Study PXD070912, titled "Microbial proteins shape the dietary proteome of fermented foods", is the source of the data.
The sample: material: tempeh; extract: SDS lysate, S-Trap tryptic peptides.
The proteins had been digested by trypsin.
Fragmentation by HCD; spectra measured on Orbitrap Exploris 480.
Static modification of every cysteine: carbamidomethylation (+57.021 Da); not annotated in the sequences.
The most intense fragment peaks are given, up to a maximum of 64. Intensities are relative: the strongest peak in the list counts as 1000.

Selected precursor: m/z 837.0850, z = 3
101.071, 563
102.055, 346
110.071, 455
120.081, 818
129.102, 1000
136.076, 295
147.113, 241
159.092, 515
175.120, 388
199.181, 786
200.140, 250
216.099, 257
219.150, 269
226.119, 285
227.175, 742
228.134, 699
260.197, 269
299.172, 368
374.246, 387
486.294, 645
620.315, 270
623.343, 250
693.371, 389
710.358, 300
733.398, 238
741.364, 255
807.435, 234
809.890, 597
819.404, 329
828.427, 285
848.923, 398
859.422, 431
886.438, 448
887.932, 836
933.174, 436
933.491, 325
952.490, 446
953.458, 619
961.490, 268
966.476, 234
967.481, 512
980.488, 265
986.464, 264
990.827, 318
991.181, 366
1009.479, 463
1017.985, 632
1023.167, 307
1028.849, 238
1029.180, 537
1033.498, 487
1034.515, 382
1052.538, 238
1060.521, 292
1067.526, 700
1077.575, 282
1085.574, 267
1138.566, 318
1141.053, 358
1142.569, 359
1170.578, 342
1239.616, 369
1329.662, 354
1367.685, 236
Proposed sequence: no peptide assigned
Observed mass: 2508.233 Da